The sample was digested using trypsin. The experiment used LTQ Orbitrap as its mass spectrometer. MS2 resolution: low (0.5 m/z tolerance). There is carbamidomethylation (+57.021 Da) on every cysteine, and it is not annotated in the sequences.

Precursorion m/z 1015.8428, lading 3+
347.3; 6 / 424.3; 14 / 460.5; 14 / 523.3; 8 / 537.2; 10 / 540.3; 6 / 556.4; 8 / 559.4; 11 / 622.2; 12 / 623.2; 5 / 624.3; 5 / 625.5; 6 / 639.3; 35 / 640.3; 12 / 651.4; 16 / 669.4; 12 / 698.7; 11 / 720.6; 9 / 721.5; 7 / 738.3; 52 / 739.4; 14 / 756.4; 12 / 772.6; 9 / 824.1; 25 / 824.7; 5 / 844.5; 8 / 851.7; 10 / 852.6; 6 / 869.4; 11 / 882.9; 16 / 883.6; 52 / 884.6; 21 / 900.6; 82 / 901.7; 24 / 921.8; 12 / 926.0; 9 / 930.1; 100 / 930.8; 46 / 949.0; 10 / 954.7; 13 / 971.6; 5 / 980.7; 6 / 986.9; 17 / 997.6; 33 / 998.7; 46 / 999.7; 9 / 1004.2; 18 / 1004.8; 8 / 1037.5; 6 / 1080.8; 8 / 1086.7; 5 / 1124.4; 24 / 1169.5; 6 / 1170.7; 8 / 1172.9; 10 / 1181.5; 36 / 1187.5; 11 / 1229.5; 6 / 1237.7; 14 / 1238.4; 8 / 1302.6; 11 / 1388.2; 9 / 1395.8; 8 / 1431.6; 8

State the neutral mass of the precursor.
3044.507 Da, from (m/z − 1.00728) × 3.

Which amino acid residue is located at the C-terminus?
K, that is, lysine.

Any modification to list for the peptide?
No modifications to list.

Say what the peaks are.
347.3 y3, 698.7 y13²⁺, 824.1 y15²⁺, 844.5 y8, 869.4 b9-NH3, 900.6 b26³⁺, 930.1 y17²⁺, 954.7 y27³⁺ or y9-H2O, 971.6 b19-H2O²⁺, 980.7 b19²⁺, 986.9 y18²⁺ or y28³⁺, 1080.8 y20²⁺, 1086.7 y10, 1124.4 y21²⁺, 1169.5 b12-H2O, 1181.5 y22²⁺, 1187.5 b12, 1237.7 y23²⁺, 1302.6 y24²⁺, 1388.2 y26²⁺, 1395.8 y13, 1431.6 y27²⁺

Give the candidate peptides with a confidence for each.
SPSGNEINSSTIPDNHPVLNKPALESEAK (very strong)

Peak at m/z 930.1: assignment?
m/z 930.1 represents y17²⁺, namely the last 17 residues (PDNHPVLNKPALESEAK), charge 2+.

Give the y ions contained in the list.
y3, y8, y10, y13, y15, y17, y20, y21, y22, y23, y24, y26 and y27.

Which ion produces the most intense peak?
m/z 930.1: y17²⁺, the last 17 residues (PDNHPVLNKPALESEAK), charge 2+.

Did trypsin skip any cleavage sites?
No site was missed.